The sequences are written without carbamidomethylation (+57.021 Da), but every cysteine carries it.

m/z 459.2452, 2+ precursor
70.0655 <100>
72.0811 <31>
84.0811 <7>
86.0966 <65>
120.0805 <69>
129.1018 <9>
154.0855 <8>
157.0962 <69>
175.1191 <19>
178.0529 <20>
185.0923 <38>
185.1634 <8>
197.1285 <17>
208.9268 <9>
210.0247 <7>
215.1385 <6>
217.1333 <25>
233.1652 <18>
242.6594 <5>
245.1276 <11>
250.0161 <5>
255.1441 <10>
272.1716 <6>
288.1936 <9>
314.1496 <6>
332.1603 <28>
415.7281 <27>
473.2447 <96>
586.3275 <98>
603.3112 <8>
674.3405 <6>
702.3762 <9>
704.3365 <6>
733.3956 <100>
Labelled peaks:
* 175.1191 = y1 +R
* 272.1716 = y2 +P
* 473.2447 = y4 +SN
* 586.3275 = y5 +L
* 733.3956 = y6 +F
* 415.7281 = y7 2+ +P
* 185.0923 = b2 +SP
* 332.1603 = b3 +F
* 255.1441 = y2-NH3
* 314.1496 = b3-H2O
* 157.0962 = a2
* 217.1333 = int(PF-CO)
* 245.1276 = int(PF)
* 70.0655 = imm. P
* 86.0966 = imm. L/I
* 120.0805 = imm. F
Peptide call: SPFLSNPR
Estimated confidence: 99%
Modifications: none
Formula: C41H64N12O12
Mass error: -0.9 ppm
Cleavages seen: 6 of 7
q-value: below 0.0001
Organism: Amycolatopsis mediterranei
Residues the ladder does not order: S5-N6

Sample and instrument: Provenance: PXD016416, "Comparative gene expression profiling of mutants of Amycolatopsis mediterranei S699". In terms of species, the sample is from Amycolatopsis mediterranei S699. Experimental condition: material: cells. Cleaved with trypsin. Data acquired on Q Exactive.